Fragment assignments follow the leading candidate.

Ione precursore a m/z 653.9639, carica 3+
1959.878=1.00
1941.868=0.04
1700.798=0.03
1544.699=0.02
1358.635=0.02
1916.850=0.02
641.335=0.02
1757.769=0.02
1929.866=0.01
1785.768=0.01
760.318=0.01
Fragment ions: no ion series assigned
Assignment: unknown
Measured neutral mass: 1958.870 Da

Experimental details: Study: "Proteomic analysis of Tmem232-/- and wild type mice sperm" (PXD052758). The sample was sourced from Mus musculus. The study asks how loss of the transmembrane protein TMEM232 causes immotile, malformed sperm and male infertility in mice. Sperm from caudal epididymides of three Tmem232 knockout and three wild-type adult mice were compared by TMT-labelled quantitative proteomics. The sample: material: sperm from caudal epididymis; time: 8 weeks old; multiplexed genotypes: Tmem232 knockout and wild type. The proteins had been digested by trypsin. Recorded on timsTOF Pro. Fragments with a clear isotope pattern were recalculated as singly charged ions.